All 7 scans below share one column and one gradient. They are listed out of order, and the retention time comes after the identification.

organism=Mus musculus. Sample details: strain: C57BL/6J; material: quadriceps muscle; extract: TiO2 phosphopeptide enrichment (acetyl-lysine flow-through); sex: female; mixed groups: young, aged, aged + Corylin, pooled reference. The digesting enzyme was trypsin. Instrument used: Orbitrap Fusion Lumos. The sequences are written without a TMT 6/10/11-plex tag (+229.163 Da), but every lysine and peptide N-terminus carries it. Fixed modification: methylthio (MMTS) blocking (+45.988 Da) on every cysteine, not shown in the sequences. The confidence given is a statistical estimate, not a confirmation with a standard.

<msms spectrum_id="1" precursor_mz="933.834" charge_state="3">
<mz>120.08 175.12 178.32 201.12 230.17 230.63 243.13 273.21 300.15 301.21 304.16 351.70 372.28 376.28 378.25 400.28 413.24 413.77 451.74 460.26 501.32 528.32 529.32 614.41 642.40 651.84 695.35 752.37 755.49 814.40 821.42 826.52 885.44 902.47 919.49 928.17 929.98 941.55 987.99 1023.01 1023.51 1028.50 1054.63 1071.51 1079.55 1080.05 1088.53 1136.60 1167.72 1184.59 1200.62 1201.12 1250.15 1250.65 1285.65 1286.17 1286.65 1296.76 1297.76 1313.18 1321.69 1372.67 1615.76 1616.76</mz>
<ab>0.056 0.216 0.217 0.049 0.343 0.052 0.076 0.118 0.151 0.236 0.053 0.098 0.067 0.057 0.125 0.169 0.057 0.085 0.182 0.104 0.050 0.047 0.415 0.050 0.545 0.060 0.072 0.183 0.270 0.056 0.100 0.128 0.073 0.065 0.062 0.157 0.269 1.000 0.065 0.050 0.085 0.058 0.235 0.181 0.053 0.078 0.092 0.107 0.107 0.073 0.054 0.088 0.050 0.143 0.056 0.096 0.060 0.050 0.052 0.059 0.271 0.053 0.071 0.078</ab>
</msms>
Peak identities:
175.12,y1
230.17,whole tag
230.63,y3++
243.13,internal EI
273.21,a1
300.15,internal LAD
301.21,b1
304.16,y2
351.70,y5++
372.28,a2
400.28,b2
413.24,internal ILAD
451.74,y7++
460.26,y3
501.32,a3
529.32,b3
614.41,a4
642.40,b4
651.84,y11++
695.35,y12++
752.37,y13++
755.49,b5
814.40,y6-NH3
826.52,b6
885.44,y7-NH3
902.47,y7
928.17,prec-NH3+++
929.98,y16++
941.55,b7
1023.01,y18++
1023.51,y18++ 13C
1054.63,b8
1071.51,y9-NH3
1079.55,y19++
1080.05,y19++ 13C
1088.53,y9
1167.72,b9
1184.59,y10-NH3
1200.62,y21++
1201.12,y21++ 13C
1250.15,y22++
1250.65,y22++ 13C
1296.76,b10
1297.76,b10 13C
1372.67,y12-NH3
1615.76,y14-NH3
1616.76,y14-NH3 13C
Candidate: AVEILADIIQ(deam)NSTLGEAEIERER (95%)
tR = 86.4 min

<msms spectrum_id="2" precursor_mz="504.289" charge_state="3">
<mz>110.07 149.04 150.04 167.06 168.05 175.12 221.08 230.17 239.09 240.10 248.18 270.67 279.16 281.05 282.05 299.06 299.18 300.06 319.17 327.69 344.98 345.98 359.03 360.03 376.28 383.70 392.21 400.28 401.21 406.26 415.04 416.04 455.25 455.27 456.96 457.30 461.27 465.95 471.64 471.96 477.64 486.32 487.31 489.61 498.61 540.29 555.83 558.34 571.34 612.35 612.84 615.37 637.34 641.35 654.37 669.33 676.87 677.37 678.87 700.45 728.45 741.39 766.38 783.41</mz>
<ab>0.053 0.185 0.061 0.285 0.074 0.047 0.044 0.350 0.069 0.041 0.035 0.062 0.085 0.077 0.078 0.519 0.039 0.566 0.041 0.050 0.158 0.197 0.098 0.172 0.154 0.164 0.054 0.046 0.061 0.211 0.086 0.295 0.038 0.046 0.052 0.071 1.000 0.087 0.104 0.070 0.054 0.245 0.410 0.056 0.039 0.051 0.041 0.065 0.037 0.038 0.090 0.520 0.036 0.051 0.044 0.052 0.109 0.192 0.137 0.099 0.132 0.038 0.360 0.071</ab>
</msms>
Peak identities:
230.17,whole tag
279.16,y4++
383.70,y6-NH3++
392.21,y6++
400.28,b2
401.21,y3
457.30,b3
498.61,prec-NH3+++
540.29,y4-NH3
555.83,b9++
558.34,b4
612.84,y11++
615.37,b5
669.33,y5-NH3
700.45,a6
728.45,b6
766.38,y6-NH3
783.41,y6
Candidate: GLGTGLPERPRE (99%)
tR = 34.7 min

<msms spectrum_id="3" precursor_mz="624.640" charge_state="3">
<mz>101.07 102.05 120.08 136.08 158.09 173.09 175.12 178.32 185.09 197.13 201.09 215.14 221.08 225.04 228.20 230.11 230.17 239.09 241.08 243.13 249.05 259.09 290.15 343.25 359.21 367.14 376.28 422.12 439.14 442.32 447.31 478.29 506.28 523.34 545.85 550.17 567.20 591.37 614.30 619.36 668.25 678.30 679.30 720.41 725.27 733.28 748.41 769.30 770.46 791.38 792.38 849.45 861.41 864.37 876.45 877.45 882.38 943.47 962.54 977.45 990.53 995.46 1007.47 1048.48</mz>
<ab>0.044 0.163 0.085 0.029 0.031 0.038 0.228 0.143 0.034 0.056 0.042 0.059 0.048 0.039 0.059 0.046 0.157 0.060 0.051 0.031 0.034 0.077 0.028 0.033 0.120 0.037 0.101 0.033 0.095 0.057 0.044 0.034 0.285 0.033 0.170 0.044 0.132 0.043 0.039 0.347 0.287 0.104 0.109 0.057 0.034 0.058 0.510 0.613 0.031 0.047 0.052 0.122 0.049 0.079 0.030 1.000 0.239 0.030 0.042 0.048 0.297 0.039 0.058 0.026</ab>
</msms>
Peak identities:
101.07,Imm-Q
102.05,Imm-E
120.08,Imm-F
158.09,y1-NH3
175.12,y1
197.13,internal LT-H2O
215.14,internal LT
230.11,internal TQ
230.17,whole tag
241.08,internal EE-H2O
243.13,internal LE
259.09,internal EE
290.15,y2
359.21,b1
422.12,y3-NH3
439.14,y3
478.29,a2
506.28,b2
550.17,y4-NH3
567.20,y4
591.37,a3
619.36,b3
668.25,y5
720.41,a4
748.41,b4
769.30,y6
849.45,a5
864.37,y7-H2O
877.45,b5
882.38,y7
962.54,a6
977.45,y8-H2O
990.53,b6
995.46,y8
Candidate: Q(deam)FLEELLTTQCDR (99%)
tR = 83.0 min

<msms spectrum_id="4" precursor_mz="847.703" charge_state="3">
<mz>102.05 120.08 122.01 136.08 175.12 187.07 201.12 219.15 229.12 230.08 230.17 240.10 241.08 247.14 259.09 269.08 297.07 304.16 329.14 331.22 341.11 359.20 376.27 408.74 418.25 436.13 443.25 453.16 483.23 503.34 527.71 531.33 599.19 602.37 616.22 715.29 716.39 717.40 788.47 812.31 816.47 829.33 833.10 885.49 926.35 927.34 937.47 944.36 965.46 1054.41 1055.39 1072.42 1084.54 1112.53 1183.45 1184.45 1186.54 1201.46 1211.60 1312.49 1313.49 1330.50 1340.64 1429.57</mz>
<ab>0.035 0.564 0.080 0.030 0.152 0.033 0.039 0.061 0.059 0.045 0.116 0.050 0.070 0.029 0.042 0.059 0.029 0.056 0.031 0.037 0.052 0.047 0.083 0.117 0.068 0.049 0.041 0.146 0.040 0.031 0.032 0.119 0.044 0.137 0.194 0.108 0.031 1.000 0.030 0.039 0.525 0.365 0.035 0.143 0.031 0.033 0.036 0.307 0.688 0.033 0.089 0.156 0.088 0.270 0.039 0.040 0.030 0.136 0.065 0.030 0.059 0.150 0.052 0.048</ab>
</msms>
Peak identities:
102.05,Imm-E
120.08,Imm-F
136.08,Imm-Y
175.12,y1
187.07,internal AD
201.12,internal SL
219.15,internal FV-CO
229.12,internal VE
230.08,internal N(deam)N
230.17,whole tag
241.08,internal EE-H2O
247.14,internal FV
259.09,internal EE
269.08,internal CF-CO
297.07,internal CF
304.16,y2
329.14,internal N(deam)NV
331.22,b1
418.25,b2
436.13,y3-NH3
453.16,y3
503.34,a3
527.71,y8-H2O++
531.33,b3
599.19,y4-NH3
602.37,b4
616.22,y4
715.29,y5
717.40,b5
788.47,a6
812.31,y6-NH3
816.47,b6
829.33,y6
926.35,y7-H2O
927.34,y7-NH3
937.47,a7
944.36,y7
965.46,b7
1054.41,y8-H2O
1055.39,y8-NH3
1072.42,y8
1084.54,a8
1112.53,b8
1183.45,y9-H2O
1184.45,y9-H2O 13C
1201.46,y9
1211.60,b9
1312.49,y10-H2O
1330.50,y10
1340.64,b10
1429.57,y11
Candidate: TSLADVCFVEEQN(deam)NVYCER (99%)
tR = 76.2 min

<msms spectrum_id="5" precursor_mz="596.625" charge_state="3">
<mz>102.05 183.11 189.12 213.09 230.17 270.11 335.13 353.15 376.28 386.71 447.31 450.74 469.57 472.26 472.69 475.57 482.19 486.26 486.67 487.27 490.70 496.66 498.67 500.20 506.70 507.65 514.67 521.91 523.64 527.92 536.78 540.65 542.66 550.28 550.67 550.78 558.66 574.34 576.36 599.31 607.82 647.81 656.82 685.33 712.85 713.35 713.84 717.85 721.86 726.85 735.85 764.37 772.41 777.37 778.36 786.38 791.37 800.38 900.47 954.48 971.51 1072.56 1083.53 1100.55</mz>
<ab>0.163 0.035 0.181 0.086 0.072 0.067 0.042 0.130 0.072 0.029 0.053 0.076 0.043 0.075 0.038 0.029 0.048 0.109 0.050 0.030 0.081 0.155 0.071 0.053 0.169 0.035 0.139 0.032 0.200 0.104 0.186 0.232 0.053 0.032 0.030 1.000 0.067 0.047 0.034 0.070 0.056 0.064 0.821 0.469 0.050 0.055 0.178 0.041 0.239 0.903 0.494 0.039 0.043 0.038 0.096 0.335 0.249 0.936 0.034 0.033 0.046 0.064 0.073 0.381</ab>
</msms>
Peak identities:
102.05,Imm-E
189.12,y2
213.09,internal PD
230.17,whole tag
270.11,internal PDG
386.71,b4++
450.74,b5++
486.26,b6++
500.20,internal PDGTE
550.78,b7++
599.31,b8++
647.81,b9-H2O++
656.82,b9++
685.33,b10++
726.85,b11-H2O++
735.85,b11++
772.41,b4
791.37,b12-H2O++
800.38,b12++
900.47,b5
954.48,b6-NH3
971.51,b6
1072.56,a7
1083.53,b7-NH3
1100.55,b7
Candidate: QREEQAEPDGTEVA (99%)
tR = 20.7 min

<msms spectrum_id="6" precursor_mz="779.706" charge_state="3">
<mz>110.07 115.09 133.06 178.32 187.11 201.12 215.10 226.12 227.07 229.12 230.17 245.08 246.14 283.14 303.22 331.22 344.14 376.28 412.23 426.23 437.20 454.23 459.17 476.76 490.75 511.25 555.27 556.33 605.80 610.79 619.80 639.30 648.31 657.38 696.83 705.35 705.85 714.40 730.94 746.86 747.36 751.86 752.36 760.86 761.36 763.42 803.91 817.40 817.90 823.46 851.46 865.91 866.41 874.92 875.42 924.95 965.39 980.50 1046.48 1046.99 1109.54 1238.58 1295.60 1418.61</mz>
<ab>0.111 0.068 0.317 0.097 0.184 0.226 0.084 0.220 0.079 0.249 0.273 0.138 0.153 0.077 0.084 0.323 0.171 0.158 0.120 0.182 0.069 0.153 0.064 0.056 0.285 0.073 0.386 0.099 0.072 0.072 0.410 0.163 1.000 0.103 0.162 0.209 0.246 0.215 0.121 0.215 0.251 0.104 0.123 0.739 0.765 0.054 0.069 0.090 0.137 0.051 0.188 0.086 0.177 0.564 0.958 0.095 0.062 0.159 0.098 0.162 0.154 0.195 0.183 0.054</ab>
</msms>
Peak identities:
110.07,Imm-H
133.06,y1
187.11,internal DV-CO
215.10,internal DV
226.12,internal PQ
227.07,internal ED-H2O
229.12,y2-NH3
230.17,whole tag
245.08,internal ED
246.14,y2
283.14,internal GPQ
303.22,a1
331.22,b1
344.14,y3-NH3
426.23,b7++
454.23,internal PQLD
459.17,internal DVED
490.75,b8++
555.27,b9++
556.33,b4
610.79,b10-H2O++
619.80,b10++
639.30,b11-H2O++
648.31,b11++
657.38,b5
696.83,b12++
714.40,b6
751.86,b13-H2O++
752.36,b13-H2O++ 13C
760.86,b13++
761.36,b13++ 13C
823.46,a7
851.46,b7
865.91,b15-H2O++
866.41,b15-NH3++
874.92,b15++
875.42,b15++ 13C
980.50,b8
1046.48,b18++
1046.99,b18++ 13C
1109.54,b9
1238.58,b10
1295.60,b11
Candidate: TPGATGHEEEGPQLDVEDLN (99%)
tR = 49.8 min

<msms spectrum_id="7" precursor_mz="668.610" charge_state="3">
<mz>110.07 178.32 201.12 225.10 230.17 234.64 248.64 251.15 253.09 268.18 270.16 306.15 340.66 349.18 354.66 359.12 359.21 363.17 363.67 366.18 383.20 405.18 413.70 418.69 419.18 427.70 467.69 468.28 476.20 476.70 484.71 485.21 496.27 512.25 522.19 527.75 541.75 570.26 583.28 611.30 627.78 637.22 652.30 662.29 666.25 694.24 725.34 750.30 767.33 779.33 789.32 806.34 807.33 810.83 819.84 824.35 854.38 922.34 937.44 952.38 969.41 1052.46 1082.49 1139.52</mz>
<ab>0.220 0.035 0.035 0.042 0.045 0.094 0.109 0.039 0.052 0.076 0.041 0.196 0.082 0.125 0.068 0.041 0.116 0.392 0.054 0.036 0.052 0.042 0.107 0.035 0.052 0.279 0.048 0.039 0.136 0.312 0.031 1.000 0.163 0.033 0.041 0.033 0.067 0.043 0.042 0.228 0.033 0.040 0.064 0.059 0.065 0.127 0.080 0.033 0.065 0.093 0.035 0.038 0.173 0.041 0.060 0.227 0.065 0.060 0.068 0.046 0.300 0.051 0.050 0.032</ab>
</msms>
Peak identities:
110.07,Imm-H
225.10,internal HD-CO
230.17,whole tag
248.64,b2++
251.15,y2-H2O
253.09,internal HD
306.15,b3++
354.66,b4-NH3++
359.12,internal DNE
359.21,b1
363.17,b4++
366.18,y3-NH3
383.20,y3
418.69,b5-H2O++
419.18,b5-NH3++
427.70,b5++
468.28,a2
476.20,b6-H2O++
476.70,b6-NH3++
485.21,b6++
496.27,b2
512.25,y4
541.75,b7++
570.26,b8++
583.28,y5
611.30,b3
627.78,b9++
652.30,y6-H3PO4
662.29,b10-H3PO4++
725.34,b4
767.33,y7-H3PO4
824.35,y8-H3PO4
854.38,b5
922.34,y8
937.44,y9-H3PO4
952.38,b6-NH3
969.41,b6
1052.46,y10-H3PO4
1082.49,b7
1139.52,b8
Candidate: EHDNEDLGDS(ph)AENHL (99%)
tR = 31.8 min